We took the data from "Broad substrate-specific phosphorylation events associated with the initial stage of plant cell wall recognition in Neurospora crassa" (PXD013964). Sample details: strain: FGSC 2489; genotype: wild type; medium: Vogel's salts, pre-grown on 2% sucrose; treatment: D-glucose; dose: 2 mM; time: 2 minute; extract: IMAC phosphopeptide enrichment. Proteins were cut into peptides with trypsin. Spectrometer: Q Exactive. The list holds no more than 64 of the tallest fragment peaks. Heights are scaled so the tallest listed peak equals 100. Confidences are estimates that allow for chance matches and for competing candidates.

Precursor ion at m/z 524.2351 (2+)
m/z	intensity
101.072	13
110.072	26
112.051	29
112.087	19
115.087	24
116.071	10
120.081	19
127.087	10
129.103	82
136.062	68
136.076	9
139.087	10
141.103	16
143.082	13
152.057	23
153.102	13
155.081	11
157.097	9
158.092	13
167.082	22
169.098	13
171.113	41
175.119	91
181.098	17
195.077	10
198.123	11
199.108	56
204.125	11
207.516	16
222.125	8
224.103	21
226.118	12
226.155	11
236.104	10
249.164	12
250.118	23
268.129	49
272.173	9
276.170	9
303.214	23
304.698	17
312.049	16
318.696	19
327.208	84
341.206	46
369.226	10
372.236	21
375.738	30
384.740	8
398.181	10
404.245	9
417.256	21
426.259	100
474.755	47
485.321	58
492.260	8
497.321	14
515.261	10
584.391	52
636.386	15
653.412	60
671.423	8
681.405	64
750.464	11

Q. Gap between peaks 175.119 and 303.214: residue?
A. The residue mass of lysine (K) is 128.095, which matches the gap of 128.095.

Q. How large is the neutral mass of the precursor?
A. 1046.456 Da, where the mass equals 2 times (m/z − 1.00728).

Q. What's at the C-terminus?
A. Arginine [R].

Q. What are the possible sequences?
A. T[Phospho]PSVLS[Phospho]KR, confident, 98%

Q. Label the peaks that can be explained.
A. immonium R-NH3 = 112.087 | y1-NH3 = 158.092 | y1 = 175.119 | b2-H3PO4 = 181.098 | b3-H3PO4 = 268.129 | y2 = 303.214 | y3-H3PO4 = 372.236 | y7-H3PO4(2+) = 384.740 | y4-H3PO4 = 485.321 | y5-H3PO4 = 584.391 | y6-H3PO4 = 671.423

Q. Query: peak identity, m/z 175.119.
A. At m/z 175.119: y1, corresponding to the last residue (R), charge 1+.